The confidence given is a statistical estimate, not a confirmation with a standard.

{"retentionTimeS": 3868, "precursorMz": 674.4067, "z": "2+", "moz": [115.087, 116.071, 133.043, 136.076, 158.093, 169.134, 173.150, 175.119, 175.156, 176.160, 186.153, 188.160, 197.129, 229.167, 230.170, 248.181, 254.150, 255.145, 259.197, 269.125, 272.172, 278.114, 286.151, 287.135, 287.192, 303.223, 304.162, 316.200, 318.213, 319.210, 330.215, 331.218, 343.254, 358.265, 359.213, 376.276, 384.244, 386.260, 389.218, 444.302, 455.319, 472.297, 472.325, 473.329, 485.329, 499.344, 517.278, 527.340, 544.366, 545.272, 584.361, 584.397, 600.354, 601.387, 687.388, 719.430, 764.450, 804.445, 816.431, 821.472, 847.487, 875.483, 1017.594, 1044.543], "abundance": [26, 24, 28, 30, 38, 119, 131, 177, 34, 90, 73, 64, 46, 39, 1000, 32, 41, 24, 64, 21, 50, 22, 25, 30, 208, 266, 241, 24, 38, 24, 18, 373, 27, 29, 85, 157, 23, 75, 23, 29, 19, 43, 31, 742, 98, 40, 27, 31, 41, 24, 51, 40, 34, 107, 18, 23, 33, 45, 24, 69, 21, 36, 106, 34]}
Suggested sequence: [TMT6plex]-TPVGYGAPK[TMT6plex] - 99%
PTMs: a TMT 6/10/11-plex tag on the N-terminus and a TMT 6/10/11-plex tag on K9
Elemental formula: C57[13C]8H104N12[15N]2O16
Calculated mass: 1346.7964 Da
Error: +1.8 ppm
Backbone bonds with an ion: 7 of 8
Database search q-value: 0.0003
Source protein: Uncharacterized protein (EMIHUDRAFT_440649, R1DLA7)
Residues: 107-115
Species: Emiliania huxleyi
Precursor neutral mass: 1346.799 Da
Ion assignments:
m/z 136.076: immonium Y
m/z 230.170: intact tag
m/z 254.150: PVG internal
m/z 278.114: GYG internal
m/z 303.223: a1
m/z 331.218: b1
m/z 358.265: y1-H2O
m/z 376.276: y1
m/z 455.319: y2-H2O
m/z 473.329: y2
m/z 499.344: a3
m/z 527.340: b3
m/z 544.366: y3
m/z 545.272: PVGYGA internal
m/z 584.361: b4
m/z 601.387: y4
m/z 764.450: y5
m/z 804.445: b6
m/z 821.472: y6
m/z 847.487: a7
m/z 875.483: b7
m/z 1017.594: y8

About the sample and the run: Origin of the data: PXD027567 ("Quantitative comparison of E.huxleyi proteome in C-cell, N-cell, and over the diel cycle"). Biological source: Emiliania huxleyi. Digestion protease: trypsin. Acquisition: HCD on Q Exactive HF.